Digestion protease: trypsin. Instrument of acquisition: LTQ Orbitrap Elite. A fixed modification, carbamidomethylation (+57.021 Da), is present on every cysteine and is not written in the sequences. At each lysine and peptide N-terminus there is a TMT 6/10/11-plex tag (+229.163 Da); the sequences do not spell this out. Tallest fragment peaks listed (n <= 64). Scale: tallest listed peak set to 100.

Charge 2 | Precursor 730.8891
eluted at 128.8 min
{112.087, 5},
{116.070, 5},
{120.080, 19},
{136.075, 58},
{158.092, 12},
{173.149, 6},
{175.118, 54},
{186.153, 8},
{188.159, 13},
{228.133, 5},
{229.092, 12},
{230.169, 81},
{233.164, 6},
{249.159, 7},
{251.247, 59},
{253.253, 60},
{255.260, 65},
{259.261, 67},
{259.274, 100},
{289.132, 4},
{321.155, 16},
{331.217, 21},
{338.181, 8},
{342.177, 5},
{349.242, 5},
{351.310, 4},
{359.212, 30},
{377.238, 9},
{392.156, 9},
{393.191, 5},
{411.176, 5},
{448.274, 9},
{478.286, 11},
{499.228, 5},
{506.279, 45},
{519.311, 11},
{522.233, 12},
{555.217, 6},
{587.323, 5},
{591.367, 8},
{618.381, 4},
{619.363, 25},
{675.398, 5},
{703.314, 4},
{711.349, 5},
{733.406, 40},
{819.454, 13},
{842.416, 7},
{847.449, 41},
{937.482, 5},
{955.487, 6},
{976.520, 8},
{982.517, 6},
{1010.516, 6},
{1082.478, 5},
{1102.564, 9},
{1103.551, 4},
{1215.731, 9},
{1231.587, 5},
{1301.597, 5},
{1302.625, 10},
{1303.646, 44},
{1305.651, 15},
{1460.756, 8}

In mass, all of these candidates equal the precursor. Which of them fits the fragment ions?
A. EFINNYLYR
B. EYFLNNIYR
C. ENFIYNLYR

A, peptide EFINNYLYR.

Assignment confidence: 99%
Identified fragments: {"175.118": "y1", "338.181": "y2", "842.416": "y6", "1102.564": "y8", "359.212": "b1", "506.279": "b2", "619.363": "b3", "733.406": "b4", "847.449": "b5", "1010.516": "b6", "158.092": "y1-NH3", "321.155": "y2-NH3", "711.349": "y5-NH3", "331.217": "a1", "478.286": "a2", "591.367": "a3", "819.454": "a5", "982.517": "a6", "342.177": "INN internal", "392.156": "NNY internal", "112.087": "imm(R-NH3)", "120.080": "imm(F)", "136.075": "imm(Y)", "230.169": "cleaved tag"}
Another precursor seems to contribute: FAAVGFDESMR [z=2] - y3 393.191, b2 448.274, b3 519.311, y4 522.233, b4 618.381, b5 675.398